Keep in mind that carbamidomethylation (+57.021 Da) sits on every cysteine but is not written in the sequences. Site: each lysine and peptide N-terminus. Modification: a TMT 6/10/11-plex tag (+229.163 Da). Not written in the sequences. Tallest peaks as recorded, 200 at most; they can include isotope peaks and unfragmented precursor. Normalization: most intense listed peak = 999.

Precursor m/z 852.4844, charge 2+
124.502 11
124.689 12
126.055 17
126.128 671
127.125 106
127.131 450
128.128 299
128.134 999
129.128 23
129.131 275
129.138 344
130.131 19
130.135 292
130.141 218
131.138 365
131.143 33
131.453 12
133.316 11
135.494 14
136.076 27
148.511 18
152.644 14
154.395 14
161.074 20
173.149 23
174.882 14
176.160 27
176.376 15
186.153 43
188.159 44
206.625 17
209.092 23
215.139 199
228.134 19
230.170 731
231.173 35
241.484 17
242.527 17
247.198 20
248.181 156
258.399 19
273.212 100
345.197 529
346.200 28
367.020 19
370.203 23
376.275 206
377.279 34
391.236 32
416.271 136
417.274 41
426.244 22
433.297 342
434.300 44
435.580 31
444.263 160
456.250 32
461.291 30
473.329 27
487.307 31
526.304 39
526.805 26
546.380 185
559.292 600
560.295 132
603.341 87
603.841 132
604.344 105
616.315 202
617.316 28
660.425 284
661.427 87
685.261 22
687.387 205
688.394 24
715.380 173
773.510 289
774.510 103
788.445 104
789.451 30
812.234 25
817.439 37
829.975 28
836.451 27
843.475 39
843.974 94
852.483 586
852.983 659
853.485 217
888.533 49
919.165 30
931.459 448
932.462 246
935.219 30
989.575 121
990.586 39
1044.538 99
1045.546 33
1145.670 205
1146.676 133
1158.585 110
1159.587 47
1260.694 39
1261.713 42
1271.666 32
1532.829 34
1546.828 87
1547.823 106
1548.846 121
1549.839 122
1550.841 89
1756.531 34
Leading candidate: DVDGVTDINLGK - 99%
Modified residues: only the fixed ones; Calculated mass: 1702.9507 Da; Share of listed intensity explained: 83%; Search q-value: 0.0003; Source protein: Monofunctional C1-tetrahydrofolate synthase, mitochondrial (MTHFD1L, Q6UB35); Residues: 178-189; Taxon: Homo sapiens
Peaks accounted for: 376.275 y1 +K, 433.297 y2 +G, 546.380 y3 +L, 660.425 y4 +N, 773.510 y5 +I, 888.533 y6 +D, 989.575 y7 +T, 1145.670 y9 +GV, 1260.694 y10 +D, 345.197 b1 +D, 444.263 b2 +V, 559.292 b3 +D, 616.315 b4 +G, 715.380 b5 +V, 931.459 b7 +TD, 1044.538 b8 +I, 1158.585 b9 +N, 1271.666 b10 +L, 416.271 a2, 687.387 a5, 843.475 precursor-H2O²⁺, 843.974 precursor-NH3²⁺, 852.483 precursor²⁺, 228.134 int IN, 230.170 whole tag, 126.128 reporter ion, 127.125 reporter ion, 127.131 reporter ion, 128.128 reporter ion, 128.134 reporter ion, 129.128 reporter ion, 129.131 reporter ion, 129.138 reporter ion, 130.131 reporter ion, 130.135 reporter ion, 130.141 reporter ion, 131.138 reporter ion, 131.143 reporter ion, 231.173 whole tag+i, 346.200 b1+i, 377.279 y1+i, 417.274 a2+i, 434.300 y2+i, 560.295 b3+i, 617.316 b4+i, 661.427 y4+i, 688.394 a5+i, 774.510 y5+i, 852.983 precursor²⁺+i, 853.485 precursor²⁺+2i, 932.462 b7+i, 990.586 y7+i, 1045.546 b8+i, 1146.676 y9+i, 1159.587 b9+i

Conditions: Sample species: Homo sapiens. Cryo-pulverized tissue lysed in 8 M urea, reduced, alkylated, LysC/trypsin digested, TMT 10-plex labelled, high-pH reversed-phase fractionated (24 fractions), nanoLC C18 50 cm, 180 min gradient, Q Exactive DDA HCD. Conditions of this sample: material: lung tissue; clinical group: never-smoker lung adenocarcinoma without EGFR or ALK alteration; extract: tryptic peptides, high-pH reversed-phase fraction, global proteome; fraction: 6. The protease here was trypsin. Precursors were fragmented using HCD; instrument: Q Exactive.